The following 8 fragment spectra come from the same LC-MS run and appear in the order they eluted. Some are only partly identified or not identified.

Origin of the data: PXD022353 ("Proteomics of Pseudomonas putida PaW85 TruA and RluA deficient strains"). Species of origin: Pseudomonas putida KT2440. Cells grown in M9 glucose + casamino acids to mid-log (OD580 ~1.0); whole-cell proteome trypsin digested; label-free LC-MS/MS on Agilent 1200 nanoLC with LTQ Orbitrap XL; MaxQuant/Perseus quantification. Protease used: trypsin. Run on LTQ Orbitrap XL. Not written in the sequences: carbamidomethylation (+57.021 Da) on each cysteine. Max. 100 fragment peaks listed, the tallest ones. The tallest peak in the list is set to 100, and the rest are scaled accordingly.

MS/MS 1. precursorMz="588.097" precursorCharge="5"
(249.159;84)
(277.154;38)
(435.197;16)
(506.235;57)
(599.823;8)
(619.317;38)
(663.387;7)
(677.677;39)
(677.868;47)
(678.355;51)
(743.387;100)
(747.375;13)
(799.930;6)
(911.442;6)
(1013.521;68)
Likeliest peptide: RYDALQASPLFRPMQYSEDHAQIAK with an M+1 precursor (65%) / RYDALQASPLFRPM(+15.99)QFSEDHAQIAK with an M+1 precursor (25%)
Another sequence also explains some of the peaks.
Identified fragments under the best match: 506.24 is b4, 677.68 is y17+++, 619.32 is b5, 435.20 is b3, 747.38 is b6

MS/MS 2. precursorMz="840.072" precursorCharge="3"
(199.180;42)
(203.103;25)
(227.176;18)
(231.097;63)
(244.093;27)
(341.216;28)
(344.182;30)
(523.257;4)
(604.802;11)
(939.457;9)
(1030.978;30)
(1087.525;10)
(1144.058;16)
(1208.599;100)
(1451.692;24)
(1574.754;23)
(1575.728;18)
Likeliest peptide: TELIFMAHPQAPDVATQEAEYR with an M+1 precursor (90%)
Identified fragments: 1208.60 is y21++, 231.10 is b2, 199.18 is int(LI-CO), 1030.98 is y18++, 344.18 is b3, 203.10 is a2, 1451.69 is b13, 1574.75 is y14, 227.18 is int(LI), 1144.06 is y20++, 1087.53 is y19++

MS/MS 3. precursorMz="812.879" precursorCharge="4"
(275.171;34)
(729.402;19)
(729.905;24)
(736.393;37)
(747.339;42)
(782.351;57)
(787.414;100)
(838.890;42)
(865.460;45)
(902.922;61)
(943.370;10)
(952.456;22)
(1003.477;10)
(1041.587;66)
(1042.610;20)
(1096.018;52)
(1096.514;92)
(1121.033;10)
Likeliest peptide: EQ(+0.98)PDSGSIEIGETVQLACVDQSREDLDGAK with an M+1 precursor (30%) / EQPDSGSIEIGETVQLACVDQSREDLDGAK with an M+2 precursor (30%)
Either deamidation, or the instrument picked a heavier isotope.
Identified fragments under the best match: 1096.51 is y20++ 13C, 902.92 is y16++, 782.35 is y14++, 1096.02 is y20++, 747.34 is y7, 838.89 is y15++, 275.17 is y3, 952.46 is y17++

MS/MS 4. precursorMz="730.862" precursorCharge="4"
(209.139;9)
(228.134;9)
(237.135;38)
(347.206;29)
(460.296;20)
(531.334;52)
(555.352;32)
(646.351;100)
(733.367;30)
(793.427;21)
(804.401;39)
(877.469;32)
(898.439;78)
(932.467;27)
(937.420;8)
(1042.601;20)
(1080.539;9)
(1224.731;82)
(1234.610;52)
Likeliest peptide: NITDIDDKIINRANEN(+0.98)GETFDALTAR (65%) / NITDIDDKIINRAN(+0.98)ENGETFDALTAR (10%) / NITDIDDKIIN(+0.98)RANENGETFDALTAR (10%)
Identified fragments under the best match: 646.35 is y6, 898.44 is y24+++, 531.33 is y5, 347.21 is y3, 793.43 is y7, 460.30 is y4, 1080.54 is y10, 228.13 is b2

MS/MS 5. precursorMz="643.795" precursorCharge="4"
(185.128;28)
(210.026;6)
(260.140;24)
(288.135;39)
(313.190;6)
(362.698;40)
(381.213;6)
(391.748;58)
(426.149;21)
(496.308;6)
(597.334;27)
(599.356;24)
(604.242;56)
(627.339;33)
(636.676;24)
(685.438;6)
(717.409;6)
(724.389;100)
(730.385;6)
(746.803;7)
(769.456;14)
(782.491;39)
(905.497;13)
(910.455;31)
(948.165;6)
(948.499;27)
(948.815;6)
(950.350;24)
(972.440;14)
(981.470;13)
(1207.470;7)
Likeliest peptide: CHTSMHN(-17.03)VWAIGDVAGEPMLAHR (35%)
Identified fragments: 724.39 is y6, 604.24 is b10++, 362.70 is y6++, 627.34 is y5, 910.46 is y8, 185.13 is int(AI), 950.35 is b8, 426.15 is b7++, 746.80 is b13++, 1207.47 is b10

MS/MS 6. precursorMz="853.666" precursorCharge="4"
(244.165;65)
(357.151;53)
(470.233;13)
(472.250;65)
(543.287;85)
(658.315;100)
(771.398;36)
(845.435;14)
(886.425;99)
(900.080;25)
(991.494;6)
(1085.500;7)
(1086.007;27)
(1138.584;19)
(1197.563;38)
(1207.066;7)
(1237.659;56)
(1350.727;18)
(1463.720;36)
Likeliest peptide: AVTQLFDQLHDHSLHPAAPDMSIDLDAPAER with an M+1 precursor (55%)
Identified fragments: 658.32 is y6, 886.43 is y8, 543.29 is y5, 472.25 is y4, 244.17 is a3, 1197.56 is b22-H2O++, 771.40 is y7, 991.49 is b18++

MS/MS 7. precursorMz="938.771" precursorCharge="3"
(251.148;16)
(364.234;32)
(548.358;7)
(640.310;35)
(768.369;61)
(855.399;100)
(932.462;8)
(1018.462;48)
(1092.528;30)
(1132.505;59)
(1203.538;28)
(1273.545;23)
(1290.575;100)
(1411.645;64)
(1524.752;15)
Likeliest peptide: LHLIANEN(+0.98)GEFDGISANYSGAGFTGMK (75%) / LHLIAN(+0.98)ENGEFDGISANYSGAGFTGMK (15%)
The peaks do not settle the modification site.
Identified fragments under the best match: 1290.58 is y13, 855.40 is y9, 1411.65 is b13, 768.37 is y8, 1132.51 is y11, 1018.46 is y10, 640.31 is y6, 364.23 is b3, 1092.53 is b10, 1203.54 is y12, 1273.55 is y13-NH3, 251.15 is b2, 548.36 is b5

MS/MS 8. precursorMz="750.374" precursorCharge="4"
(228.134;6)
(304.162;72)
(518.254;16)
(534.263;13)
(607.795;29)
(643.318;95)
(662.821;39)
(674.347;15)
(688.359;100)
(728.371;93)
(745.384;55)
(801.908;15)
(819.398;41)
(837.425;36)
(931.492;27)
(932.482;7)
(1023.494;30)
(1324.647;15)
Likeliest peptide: LHGERDYPVFALGFAPGFGFMGLVDER with an M+1 precursor (90%)
Identified fragments: 688.36 is y6, 643.32 is b11++, 728.37 is b13++, 304.16 is y2, 819.40 is y7, 662.82 is y12++, 837.43 is b15++, 1023.49 is y9, 607.80 is b10++, 518.25 is y4, 801.91 is b14++, 1324.65 is y12, 534.26 is b9++